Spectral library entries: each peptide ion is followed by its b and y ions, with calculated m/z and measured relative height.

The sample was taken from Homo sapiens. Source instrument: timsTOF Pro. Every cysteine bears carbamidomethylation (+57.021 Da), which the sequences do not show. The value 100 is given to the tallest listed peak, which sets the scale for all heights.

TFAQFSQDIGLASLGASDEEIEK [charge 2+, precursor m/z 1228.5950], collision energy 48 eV
249.123 41 b2
276.155 100 y2
320.160 50 b3
389.239 60 y3
448.219 62 b4
518.282 60 y4
595.287 67 b5
647.325 50 y5
682.320 66 b6
762.352 33 y6
810.378 76 b7
849.384 45 y7
920.421 16 y8
925.405 78 b8
977.442 75 y9
1038.489 45 b9
1090.526 19 y10
1095.510 20 b10
1177.558 56 y11
1208.595 62 b11
1248.595 19 y12
1279.632 24 b12
1361.679 34 y13
1366.664 35 b13
1418.701 54 y14
1479.748 41 b14
1646.812 31 y16
1694.838 68 b17

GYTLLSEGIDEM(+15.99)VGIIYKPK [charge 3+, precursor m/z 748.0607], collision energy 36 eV
221.092 49 b2
244.166 57 y2
322.140 54 b3
372.261 32 y3
435.224 43 b4
459.295 47 y8++
535.324 40 y4
548.308 32 b5
597.334 58 y10++
635.340 35 b6
648.408 100 y5
654.847 38 y11++
711.389 39 y12++
739.900 79 y13++
761.492 36 y6
804.421 66 y14++
818.513 28 y7
821.404 47 b8
847.937 76 y15++
904.479 39 y16++
917.582 7 y8
961.021 25 y17++
1011.545 47 y18++
1048.535 44 b19++
1064.617 24 y9
1178.558 20 b11
1193.660 33 y10
1308.687 17 y11
1607.835 7 y14

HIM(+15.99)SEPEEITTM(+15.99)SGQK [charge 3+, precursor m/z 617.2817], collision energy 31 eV
251.150 38 b2
307.634 43 b5++
398.186 13 b3
419.225 47 y4
441.223 41 y8++
485.203 25 b8++
485.218 31 b4
505.745 35 y9++
566.260 35 y5
570.266 37 y10++
592.269 39 b10++
614.260 76 b5
618.792 39 y11++
667.308 95 y6
683.314 37 y12++
711.313 45 b6
716.310 39 b12++
768.356 91 y7
840.356 100 b7
881.440 55 y8
969.398 48 b8
1010.482 51 y9
1082.482 8 b9
1139.525 24 y10

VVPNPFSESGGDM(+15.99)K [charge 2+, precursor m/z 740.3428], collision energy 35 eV
294.148 53 y2
409.175 70 y3
466.197 50 y4
507.293 10 b5
523.218 67 y5
610.250 51 y6
739.293 33 y7
741.393 65 b7
826.325 50 y8
973.393 64 y9
1070.446 100 y10
1184.489 47 y11
1281.542 50 y12

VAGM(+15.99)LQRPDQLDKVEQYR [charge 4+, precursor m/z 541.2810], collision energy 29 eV
338.182 46 y2
375.170 81 b4
386.710 56 b7++
411.727 96 y6++
466.241 57 y3
469.241 33 y7++
525.783 71 y8++
589.812 64 y9++
595.283 100 y4
694.352 57 y5
695.852 51 y11++
773.902 35 y12++
822.447 24 y6
837.932 36 y13++
894.474 33 y14++
937.474 28 y7
1050.558 9 y8
1178.616 31 y9
1293.643 16 y10
1390.696 31 y11

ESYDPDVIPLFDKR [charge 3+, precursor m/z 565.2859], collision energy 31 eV
303.214 33 y2
339.700 90 y5++
380.145 14 b3
388.227 54 y6++
418.241 44 y3
495.172 41 b4
565.309 67 y4
592.225 75 b5
657.856 16 y11++
678.393 39 y5
707.252 22 b6
775.446 100 y6
806.320 51 b7
888.530 18 y7
987.599 34 y8
1102.625 51 y9
1199.678 15 y10

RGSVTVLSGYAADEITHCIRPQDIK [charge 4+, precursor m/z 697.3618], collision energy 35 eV
260.197 62 y2
400.230 40 b4
429.246 50 b9++
501.278 14 b5
503.282 40 y4
510.777 38 b10++
546.296 30 b11++
600.335 100 y5
600.346 59 b6
634.332 32 y10++
690.874 48 y11++
713.430 71 b7
756.436 30 y6
800.462 17 b8
812.909 28 y13++
848.428 23 y14++
857.484 60 b9
883.946 62 y15++
965.478 13 y16++
993.989 48 y17++
1029.551 7 y8
1037.505 27 y18++
1166.610 7 y9
1267.658 7 y10
1277.648 15 b13
1380.742 21 y11

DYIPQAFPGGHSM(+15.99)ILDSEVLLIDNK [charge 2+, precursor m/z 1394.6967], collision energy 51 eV
261.156 100 y2
376.183 29 y3
489.267 84 y4
602.351 52 y5
715.435 66 y6
814.503 47 y7
835.398 59 b7
943.546 48 y8
1030.578 26 y9

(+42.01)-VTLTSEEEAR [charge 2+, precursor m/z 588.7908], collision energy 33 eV
243.134 34 b2
246.156 80 y2
375.199 38 y3
457.266 21 b4
504.241 48 y4
633.284 35 y5
673.340 29 b6
720.316 69 y6
821.364 100 y7
934.448 91 y8
1035.495 44 y9